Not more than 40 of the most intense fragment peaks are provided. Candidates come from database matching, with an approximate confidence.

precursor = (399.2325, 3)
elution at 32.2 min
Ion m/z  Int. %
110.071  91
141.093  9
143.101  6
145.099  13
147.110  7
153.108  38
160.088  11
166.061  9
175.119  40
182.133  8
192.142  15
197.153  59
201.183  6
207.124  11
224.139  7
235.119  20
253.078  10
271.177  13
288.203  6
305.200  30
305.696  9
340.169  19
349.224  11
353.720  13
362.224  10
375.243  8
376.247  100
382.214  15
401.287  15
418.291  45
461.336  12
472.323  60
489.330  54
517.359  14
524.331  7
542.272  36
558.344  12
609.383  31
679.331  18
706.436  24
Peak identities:
y1+ +R 175.119
y4+ +GYF 542.272
y5+ +H 679.331
y5++ 340.169
b2+ +(itraq8)-IV 517.359
imm. H 110.071
Sequence: (itraq8)-IVHGYFR, 0.98
Modifications: an iTRAQ 8-plex tag on the N-terminus
Theoretical neutral mass: 1194.6816 Da
Share of listed intensity explained: 24%
Bonds covered: 3 of 6
Protein match: Uncharacterized protein (C7M84_016032, A0A3R7QFQ3)
Species: Penaeus vannamei
Measured neutral mass: 1194.676 Da

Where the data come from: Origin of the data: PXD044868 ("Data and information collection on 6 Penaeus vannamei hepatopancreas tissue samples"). The sample analysed here came from Penaeus vannamei. Recorded for this sample: material: hepatopancreas; treatment: white spot syndrome virus infection; time: 12 h post infection. The proteins underwent trypsin digestion. Acquisition instrument: Q Exactive HF.